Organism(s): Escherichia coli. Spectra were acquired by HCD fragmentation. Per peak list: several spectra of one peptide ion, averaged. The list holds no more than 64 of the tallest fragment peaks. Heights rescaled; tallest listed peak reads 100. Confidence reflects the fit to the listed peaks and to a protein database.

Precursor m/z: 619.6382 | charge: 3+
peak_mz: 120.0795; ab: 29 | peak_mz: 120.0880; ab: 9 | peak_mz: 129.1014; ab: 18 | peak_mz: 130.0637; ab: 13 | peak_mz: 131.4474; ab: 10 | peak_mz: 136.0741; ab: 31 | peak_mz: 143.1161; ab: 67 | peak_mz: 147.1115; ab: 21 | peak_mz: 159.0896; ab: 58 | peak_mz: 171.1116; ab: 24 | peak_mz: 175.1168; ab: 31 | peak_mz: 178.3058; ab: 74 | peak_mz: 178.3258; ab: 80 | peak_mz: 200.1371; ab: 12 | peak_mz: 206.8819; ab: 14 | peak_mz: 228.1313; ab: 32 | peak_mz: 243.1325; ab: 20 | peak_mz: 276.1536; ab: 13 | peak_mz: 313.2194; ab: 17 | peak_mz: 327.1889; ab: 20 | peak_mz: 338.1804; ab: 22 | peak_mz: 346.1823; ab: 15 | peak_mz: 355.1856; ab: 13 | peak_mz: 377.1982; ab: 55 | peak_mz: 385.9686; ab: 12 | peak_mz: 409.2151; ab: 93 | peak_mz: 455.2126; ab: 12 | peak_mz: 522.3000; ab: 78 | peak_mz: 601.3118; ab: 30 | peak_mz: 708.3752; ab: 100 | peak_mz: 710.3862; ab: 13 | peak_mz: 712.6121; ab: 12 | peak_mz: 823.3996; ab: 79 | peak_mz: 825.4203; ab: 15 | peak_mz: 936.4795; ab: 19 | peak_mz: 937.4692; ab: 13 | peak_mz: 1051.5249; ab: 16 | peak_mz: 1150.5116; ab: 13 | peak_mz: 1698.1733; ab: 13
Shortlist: {"AVGLYDGMNLDWLAYR": "near certain, 99%"}
Mods: none | Formula: C85H125N21O24S | Monoisotopic mass: 1855.8927 Da | Share of listed intensity explained: 55% | Taxon: Escherichia coli
Fragment annotation:
* 136.0741 = immonium Y
* 143.1161 = a2
* 159.0896 = immonium W
* 171.1116 = b2
* 175.1168 = y1
* 200.1371 = a3
* 228.1313 = b3
* 338.1804 = y2
* 346.1823 = y5-NH3++
* 409.2151 = y3
* 522.3000 = y4
* 708.3752 = y5
* 823.3996 = y6
* 936.4795 = y7
* 937.4692 = y7 isotope